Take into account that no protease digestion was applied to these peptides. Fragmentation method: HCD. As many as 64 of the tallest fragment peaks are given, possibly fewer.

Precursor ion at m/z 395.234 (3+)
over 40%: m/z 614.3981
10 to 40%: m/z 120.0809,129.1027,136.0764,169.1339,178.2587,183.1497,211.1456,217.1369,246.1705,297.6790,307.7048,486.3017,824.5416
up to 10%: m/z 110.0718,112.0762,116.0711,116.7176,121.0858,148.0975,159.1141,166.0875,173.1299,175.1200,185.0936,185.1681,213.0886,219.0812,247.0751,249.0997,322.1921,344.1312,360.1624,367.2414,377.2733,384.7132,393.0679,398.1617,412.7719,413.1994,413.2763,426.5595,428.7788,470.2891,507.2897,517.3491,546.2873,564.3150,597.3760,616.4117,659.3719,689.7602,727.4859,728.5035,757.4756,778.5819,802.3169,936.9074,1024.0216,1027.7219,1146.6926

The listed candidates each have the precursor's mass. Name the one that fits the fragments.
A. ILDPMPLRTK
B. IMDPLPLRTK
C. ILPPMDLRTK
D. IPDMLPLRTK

(B)
Tally of matched b and y ions: 3 for A, 8 for B, 1 for C and 5 for D.

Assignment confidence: secure
Peak assignments: 116.0711: y2-17^2; 129.1027: y1-18; 217.1369: a2; 307.7048: y5^2; 344.1312: int(MDP); 360.1624: b3; 412.7719: y7^2; 470.2891: y8^2; 517.3491: y4; 597.3760: y5-17; 614.3981: y5; 727.4859: y6; 824.5416: y7